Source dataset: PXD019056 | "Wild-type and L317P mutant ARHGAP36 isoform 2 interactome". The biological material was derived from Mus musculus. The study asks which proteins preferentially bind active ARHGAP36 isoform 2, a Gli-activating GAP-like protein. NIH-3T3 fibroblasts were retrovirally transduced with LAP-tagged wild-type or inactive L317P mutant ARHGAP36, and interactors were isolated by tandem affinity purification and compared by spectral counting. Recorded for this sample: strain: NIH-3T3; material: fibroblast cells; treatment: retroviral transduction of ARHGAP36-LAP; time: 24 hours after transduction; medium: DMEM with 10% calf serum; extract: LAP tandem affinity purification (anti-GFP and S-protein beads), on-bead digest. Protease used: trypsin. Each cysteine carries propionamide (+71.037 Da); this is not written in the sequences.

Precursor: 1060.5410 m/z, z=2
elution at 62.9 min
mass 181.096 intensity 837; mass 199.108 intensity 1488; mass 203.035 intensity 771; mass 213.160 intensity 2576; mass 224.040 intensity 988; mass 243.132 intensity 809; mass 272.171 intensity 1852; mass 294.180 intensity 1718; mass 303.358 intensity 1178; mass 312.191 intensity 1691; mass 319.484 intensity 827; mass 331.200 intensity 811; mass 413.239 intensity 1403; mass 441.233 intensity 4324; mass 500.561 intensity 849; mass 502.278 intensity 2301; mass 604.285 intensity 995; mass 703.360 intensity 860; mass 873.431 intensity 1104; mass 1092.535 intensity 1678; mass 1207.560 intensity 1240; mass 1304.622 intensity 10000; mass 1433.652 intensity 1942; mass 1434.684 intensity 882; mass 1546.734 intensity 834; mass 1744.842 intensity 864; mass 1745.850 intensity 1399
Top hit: VLYPTLEPDGSALFDMVPR
Reliability: high, 99%
Mods: none; Calculated mass: 2119.0660 Da; Precursor mass error: +0.7 ppm; Explained intensity: 74%; Bonds covered: 9 of 18; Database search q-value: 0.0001; Observed mass: 2119.067 Da; Order taken from the database: V1-L2, P4-T5, G10-D15, M16-V17, P18-R19
Annotation: 272.171 y2, 502.278 y4, 1092.535 y10, 1207.560 y11, 604.285 y11^2, 1304.622 y12, 1433.652 y13, 1546.734 y14, 1744.842 y16, 213.160 b2, 243.132 int. LE, 294.180 int. PTL-H2O, 312.191 int. PTL, 441.233 int. PTLE, 1745.850 y16 isotope